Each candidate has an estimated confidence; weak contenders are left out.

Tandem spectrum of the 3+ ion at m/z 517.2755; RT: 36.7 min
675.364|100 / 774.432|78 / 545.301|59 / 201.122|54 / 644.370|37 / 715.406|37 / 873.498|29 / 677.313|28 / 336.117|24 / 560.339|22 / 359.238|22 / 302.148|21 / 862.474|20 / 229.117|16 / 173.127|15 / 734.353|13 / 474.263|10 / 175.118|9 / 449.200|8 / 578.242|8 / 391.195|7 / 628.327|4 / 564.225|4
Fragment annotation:
mz,ion
560.339,y5
675.364,y6
774.432,y7
873.498,y8
229.117,b2
564.225,b5
677.313,b6
201.122,a2
336.117,GDY internal
449.200,GDYL internal
Putative peptide: VEGDYLVVN[+0.9840]GDKIK
ID confidence: 90%
Could also be: n/a
Mods: deamidation on N9; Monoisotopic mass: 1548.8035 Da; Matched intensity: 58%; Cleavages seen: 6 of 13; Neutral mass: 1548.805 Da; Stretches of unproven order: V1-E2, G3-Y5, G10-K14

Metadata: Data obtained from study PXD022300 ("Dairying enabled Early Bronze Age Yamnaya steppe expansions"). The sample: organism: Homo sapiens; material: dental calculus (ancient). The sample was digested using trypsin. For these measurements the instrument was Q Exactive HF.